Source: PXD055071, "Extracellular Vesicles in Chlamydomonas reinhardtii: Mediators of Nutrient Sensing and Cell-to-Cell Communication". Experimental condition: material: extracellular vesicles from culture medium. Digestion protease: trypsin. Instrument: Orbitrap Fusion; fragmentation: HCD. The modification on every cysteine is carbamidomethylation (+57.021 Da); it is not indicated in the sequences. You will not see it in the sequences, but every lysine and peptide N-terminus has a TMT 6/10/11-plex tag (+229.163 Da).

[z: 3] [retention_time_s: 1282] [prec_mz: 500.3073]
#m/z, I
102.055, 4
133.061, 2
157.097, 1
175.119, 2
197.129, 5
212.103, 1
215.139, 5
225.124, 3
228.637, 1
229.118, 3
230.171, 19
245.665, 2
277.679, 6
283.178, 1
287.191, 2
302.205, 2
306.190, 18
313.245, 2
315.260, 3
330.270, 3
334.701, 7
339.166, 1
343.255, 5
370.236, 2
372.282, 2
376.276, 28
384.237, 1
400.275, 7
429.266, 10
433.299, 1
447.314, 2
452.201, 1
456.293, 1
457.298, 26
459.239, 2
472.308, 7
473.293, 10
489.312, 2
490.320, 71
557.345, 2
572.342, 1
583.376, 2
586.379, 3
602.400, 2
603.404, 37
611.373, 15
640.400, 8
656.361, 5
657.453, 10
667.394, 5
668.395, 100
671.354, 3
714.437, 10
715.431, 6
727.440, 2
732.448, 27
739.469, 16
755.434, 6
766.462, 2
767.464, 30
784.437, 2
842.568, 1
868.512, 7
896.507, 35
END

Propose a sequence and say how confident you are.
  GLGPGGVELNK 99%

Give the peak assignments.
376.276 y1+ +K
490.320 y2+ +N
245.665 y2++
603.404 y3+ +L
302.205 y3++
732.448 y4+ +E
287.191 b1+ +G
400.275 b2+ +L
457.298 b3+ +G
611.373 b5+ +PG
668.395 b6+ +G
767.464 b7+ +V
896.507 b8+ +E
472.308 y2-H2O+
473.293 y2-NH3+
586.379 y3-NH3+
714.437 y4-H2O+
372.282 a2+
583.376 a5+
640.400 a6+
739.469 a7+
868.512 a8+
157.097 GV internal
212.103 GPG internal
229.118 VE internal
102.055 imm. E
230.171 tag ion

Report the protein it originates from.
Uncharacterized protein (CHLRE_17g738000v5, A0A2K3CRI8), residues 137 to 147.